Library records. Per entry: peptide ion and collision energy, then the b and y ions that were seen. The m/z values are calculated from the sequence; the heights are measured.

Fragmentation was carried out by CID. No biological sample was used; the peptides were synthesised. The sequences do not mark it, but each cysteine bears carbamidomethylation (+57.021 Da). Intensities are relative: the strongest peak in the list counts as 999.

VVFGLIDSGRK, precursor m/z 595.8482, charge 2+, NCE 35
199.144	50 b2;
338.193	20 y6 2+;
346.213	20 b3;
360.235	40 y3;
394.735	50 y7 2+;
403.234	80 b4;
423.246	120 y8 2+;
447.267	400 y4;
496.780	999 y9 2+;
516.318	130 b5;
522.795	20 b10 2+;
546.314	250 y10 2+;
562.294	320 y5;
629.402	60 b6;
675.378	460 y6;
744.429	140 b7;
788.462	110 y7;
845.484	280 y8;
992.552	370 y9;
1044.584	70 b10

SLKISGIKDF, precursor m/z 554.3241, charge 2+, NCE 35
166.086	40 y1;
201.123	40 b2;
281.113	150 y2;
329.218	90 b3;
409.208	250 y3;
414.271	80 b8 2+;
442.302	420 b4;
454.266	549 y8 2+;
471.785	999 b9 2+;
510.808	70 y9 2+;
522.292	100 y4;
529.334	110 b5;
579.314	150 y5;
586.356	40 b6;
666.346	619 y6;
699.440	290 b7;
779.430	490 y7;
827.535	210 b8;
907.525	160 y8;
942.562	40 b9

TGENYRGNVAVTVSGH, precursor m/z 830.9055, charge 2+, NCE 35
300.130	280 y3;
399.199	130 y4;
402.162	10 b4;
446.699	20 b8 2+;
496.233	20 b9 2+;
500.246	430 y5;
531.752	40 b10 2+;
565.225	20 b5;
581.286	80 b11 2+;
599.315	160 y6;
630.328	40 y12 2+;
631.810	60 b12 2+;
670.352	210 y7;
681.344	20 b13 2+;
687.350	200 y13 2+;
721.326	90 b6;
724.860	20 b14 2+;
751.871	40 y14 2+;
753.371	100 b15 2+;
769.420	60 y8;
778.348	30 b7;
780.382	30 y15 2+;
883.463	20 y9;
892.391	60 b8;
940.485	90 y10;
991.459	310 b9;
1062.496	260 b10;
1096.586	30 y11;
1161.565	999 b11;
1262.612	210 b12;
1361.681	549 b13;
1448.713	260 b14;
1505.734	549 b15

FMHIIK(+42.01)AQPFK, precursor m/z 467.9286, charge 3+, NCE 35
147.113	70 y1;
196.121	30 y3 2+;
260.150	40 y4 2+;
265.133	10 b4 2+;
279.116	20 b2;
294.181	70 y2;
295.668	60 y5 2+;
321.675	60 b5 2+;
380.721	180 y6 2+;
391.234	999 y3;
406.728	470 b6 2+;
416.175	60 b3;
437.263	220 y7 2+;
442.247	220 b7 2+;
493.805	80 y8 2+;
506.276	370 b8 2+;
519.293	230 y4;
529.259	240 b4;
554.802	100 b9 2+;
562.335	250 y9 2+;
590.330	739 y5;
628.336	420 b10 2+;
642.343	150 b5;
760.435	260 y6;
812.449	110 b6;
883.486	60 b7;
1011.544	30 b8

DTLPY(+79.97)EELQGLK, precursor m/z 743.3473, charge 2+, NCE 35
317.218	10 y3;
558.361	10 y5;
578.768	999 y9 2+;
635.310	150 y10 2+;
670.248	10 b5;
685.834	10 y11 2+;
687.404	10 y6;
1156.529	190 y9;
1169.476	30 b9;
1339.582	20 b11

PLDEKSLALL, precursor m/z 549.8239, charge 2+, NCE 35
211.144	120 b2;
245.186	140 y2;
316.223	20 y3;
326.171	100 b3;
392.216	20 b7 2+;
427.735	100 b8 2+;
429.307	10 y4;
455.214	100 b4;
484.277	999 b9 2+;
516.339	10 y5;
583.309	110 b5;
644.434	70 y6;
670.341	20 b6;
773.477	70 y7;
783.425	100 b7;
854.462	350 b8;
888.504	450 y8;
967.546	220 b9;
1001.588	60 y9